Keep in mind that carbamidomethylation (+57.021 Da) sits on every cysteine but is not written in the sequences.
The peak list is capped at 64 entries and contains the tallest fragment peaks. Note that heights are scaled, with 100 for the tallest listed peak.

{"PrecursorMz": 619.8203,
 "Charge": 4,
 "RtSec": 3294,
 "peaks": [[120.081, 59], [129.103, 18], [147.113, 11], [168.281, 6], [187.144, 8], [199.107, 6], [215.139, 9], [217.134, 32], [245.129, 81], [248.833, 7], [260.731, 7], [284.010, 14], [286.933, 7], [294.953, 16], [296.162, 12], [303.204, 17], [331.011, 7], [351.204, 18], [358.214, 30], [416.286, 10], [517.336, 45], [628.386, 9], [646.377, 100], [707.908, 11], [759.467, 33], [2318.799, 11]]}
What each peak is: 646.377 [y6] | 245.129 [b2] | 120.081 [Imm-F] | 517.336 [y5] | 759.467 [y7] | 217.134 [a2] | 358.214 [b3] | 129.103 [y1-H2O] | 303.204 [y3] | 147.113 [y1] | 416.286 [y4] | 215.139 [int TI] | 187.144 [int TI-CO]
Match: PFIPEKDSQHFENFLETIGVK at M+1
Match confidence: good, 90%
Close rivals: -
Formula: C115H171N27O34 | Cleavages seen: 8 of 20

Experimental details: Sampled organism(s): Homo sapiens. The enzyme used for digestion was trypsin. Fragmented by HCD.